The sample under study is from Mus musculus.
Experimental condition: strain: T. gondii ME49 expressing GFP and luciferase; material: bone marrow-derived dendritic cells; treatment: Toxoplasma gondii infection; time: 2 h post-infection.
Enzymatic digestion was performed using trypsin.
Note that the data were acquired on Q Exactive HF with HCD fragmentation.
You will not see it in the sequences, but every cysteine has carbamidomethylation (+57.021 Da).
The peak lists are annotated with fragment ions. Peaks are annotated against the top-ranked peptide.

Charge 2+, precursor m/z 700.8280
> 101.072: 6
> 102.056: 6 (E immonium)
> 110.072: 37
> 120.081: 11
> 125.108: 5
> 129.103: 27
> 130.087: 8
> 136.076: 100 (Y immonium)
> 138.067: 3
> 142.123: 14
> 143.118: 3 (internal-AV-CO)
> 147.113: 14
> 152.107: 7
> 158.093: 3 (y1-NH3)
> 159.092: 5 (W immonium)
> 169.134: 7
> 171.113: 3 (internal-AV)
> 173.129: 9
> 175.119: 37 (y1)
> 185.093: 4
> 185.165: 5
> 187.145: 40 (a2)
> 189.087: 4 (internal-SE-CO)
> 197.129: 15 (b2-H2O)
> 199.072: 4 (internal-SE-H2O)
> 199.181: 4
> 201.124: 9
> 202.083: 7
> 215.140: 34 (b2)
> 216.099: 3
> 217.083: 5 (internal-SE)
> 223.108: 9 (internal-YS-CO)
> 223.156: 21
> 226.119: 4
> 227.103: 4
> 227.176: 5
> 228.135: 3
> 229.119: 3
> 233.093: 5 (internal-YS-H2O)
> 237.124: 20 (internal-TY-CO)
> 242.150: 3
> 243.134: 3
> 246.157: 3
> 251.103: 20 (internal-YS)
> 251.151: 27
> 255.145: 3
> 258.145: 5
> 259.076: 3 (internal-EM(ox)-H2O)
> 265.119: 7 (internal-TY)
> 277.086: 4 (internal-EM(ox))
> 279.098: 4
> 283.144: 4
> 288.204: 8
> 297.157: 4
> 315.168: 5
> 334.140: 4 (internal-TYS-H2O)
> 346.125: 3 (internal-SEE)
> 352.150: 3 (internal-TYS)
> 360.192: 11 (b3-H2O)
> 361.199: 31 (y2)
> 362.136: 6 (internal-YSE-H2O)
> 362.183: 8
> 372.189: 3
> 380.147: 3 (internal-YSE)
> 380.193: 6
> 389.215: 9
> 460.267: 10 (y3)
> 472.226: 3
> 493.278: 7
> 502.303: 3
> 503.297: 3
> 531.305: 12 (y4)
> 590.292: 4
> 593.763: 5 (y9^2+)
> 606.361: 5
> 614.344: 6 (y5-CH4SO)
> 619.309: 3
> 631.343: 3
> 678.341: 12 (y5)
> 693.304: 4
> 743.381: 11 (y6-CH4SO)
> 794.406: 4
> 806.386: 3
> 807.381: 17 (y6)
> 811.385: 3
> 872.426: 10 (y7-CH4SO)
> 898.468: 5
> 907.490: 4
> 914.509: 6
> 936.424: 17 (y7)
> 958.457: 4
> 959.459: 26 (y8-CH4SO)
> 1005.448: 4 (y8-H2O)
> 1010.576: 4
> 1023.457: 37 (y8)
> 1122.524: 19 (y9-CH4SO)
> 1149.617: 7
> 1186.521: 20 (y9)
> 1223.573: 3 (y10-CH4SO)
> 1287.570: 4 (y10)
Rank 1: LTYSEEM(ox)AVWR, 0.99
Mods: oxidation on M7
Molecular formula: C62H93N15O20S
Backbone bonds with an ion: 10 of 10
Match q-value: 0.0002
Taxon: Mus musculus
Neutral mass: 1399.641 Da
Order not shown by the fragments: none
Another precursor seems to contribute: HLEIIYEINQK (2+, m/z 700.38): y1 147.11, b2 251.15, b3 380.19, y3 389.22, b4 493.28, y4 502.30, b5 606.36, y5 631.34, y6 794.41, b7 898.47, y7 907.49, y9 1149.62